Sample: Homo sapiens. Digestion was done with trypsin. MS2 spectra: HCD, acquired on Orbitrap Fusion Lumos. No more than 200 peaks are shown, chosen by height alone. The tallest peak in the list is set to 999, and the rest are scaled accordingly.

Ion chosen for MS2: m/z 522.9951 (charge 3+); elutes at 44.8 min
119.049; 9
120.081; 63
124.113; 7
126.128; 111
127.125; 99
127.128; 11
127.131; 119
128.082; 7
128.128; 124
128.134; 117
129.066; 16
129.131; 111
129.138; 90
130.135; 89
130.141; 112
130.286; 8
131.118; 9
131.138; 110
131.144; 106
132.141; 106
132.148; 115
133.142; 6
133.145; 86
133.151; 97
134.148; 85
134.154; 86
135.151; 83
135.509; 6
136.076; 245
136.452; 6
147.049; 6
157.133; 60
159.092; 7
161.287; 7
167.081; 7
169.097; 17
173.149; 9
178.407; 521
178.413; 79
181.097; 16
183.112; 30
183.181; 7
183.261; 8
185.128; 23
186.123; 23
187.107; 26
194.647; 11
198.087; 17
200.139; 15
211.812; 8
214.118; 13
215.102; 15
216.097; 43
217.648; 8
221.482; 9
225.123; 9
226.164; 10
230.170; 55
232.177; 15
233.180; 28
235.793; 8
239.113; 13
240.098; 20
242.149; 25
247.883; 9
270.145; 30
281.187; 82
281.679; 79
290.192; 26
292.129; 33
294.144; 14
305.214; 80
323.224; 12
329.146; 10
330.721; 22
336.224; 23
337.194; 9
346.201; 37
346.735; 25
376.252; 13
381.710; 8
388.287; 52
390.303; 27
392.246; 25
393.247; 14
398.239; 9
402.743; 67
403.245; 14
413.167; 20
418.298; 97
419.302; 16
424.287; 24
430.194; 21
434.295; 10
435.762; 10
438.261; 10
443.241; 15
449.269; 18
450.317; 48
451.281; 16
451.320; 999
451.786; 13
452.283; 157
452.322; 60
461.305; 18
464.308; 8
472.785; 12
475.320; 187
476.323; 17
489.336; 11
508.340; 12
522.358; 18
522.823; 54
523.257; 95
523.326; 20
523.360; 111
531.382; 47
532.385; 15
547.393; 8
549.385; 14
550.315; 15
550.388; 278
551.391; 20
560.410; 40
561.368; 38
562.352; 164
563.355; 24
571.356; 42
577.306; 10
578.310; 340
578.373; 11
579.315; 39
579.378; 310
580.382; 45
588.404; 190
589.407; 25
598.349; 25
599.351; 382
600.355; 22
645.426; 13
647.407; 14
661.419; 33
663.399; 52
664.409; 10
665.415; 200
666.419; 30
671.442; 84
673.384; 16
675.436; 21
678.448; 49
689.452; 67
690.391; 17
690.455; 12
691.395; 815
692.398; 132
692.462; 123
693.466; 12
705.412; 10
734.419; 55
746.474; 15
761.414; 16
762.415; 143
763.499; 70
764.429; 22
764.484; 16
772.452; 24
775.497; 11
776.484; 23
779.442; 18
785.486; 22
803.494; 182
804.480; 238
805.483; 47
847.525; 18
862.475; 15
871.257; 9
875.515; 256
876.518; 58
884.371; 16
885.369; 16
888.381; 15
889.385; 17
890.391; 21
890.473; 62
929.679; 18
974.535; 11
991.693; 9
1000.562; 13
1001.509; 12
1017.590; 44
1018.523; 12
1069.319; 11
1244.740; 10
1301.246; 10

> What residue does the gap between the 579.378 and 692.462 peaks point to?
With a residue mass of 113.084, leucine or isoleucine (L/I) matches the gap of 113.084.

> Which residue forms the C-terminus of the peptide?
It is lysine (K).

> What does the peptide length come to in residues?
Number of residues: 9.

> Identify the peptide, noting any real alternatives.
(tmtpro)-SGELLALQK(tmtpro)
Probability correct: 0.99

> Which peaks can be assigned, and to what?
126.128 = reporter ion, 127.125 = reporter ion, 127.128 = reporter ion, 127.131 = reporter ion, 128.128 = reporter ion, 128.134 = reporter ion, 129.131 = reporter ion, 129.138 = reporter ion, 130.135 = reporter ion, 130.141 = reporter ion, 131.138 = reporter ion, 131.144 = reporter ion, 132.141 = reporter ion, 132.148 = reporter ion, 133.142 = reporter ion, 133.145 = reporter ion, 133.151 = reporter ion, 134.148 = reporter ion, 134.154 = reporter ion, 135.151 = reporter ion, 157.133 = int. LA-28, 185.128 = int. LA, 217.648 = y1-17(2+), 226.164 = y1(2+), 242.149 = int. LQ, 281.679 = y2-17(2+), 290.192 = y2(2+), 305.214 = tag ion, 346.735 = y3(2+), 392.246 = b1, 393.247 = b1 13C, 434.295 = y1-17, 449.269 = b2, 451.320 = y1, 452.322 = y1 13C, 550.315 = a3, 561.368 = y2-18, 562.352 = y2-17, 563.355 = y2-17 13C, 578.310 = b3, 579.315 = b3 13C, 579.378 = y2, 580.382 = y2 13C, 663.399 = a4, 673.384 = b4-18, 675.436 = y3-17, 691.395 = b4, 692.398 = b4 13C, 692.462 = y3, 693.466 = y3 13C, 746.474 = y4-17, 763.499 = y4, 776.484 = a5, 804.480 = b5, 805.483 = b5 13C, 847.525 = a6, 875.515 = b6, 876.518 = b6 13C

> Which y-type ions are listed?
y1, y2, y3 and y4.

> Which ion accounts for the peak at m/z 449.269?
For m/z 449.269, the assignment is b2: the first 2 residues (SG), charge 1+.

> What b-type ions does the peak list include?
b1, b2, b3, b4, b5 and b6.

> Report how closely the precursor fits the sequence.
The expected m/z is 522.9952, making the error -0.2 ppm.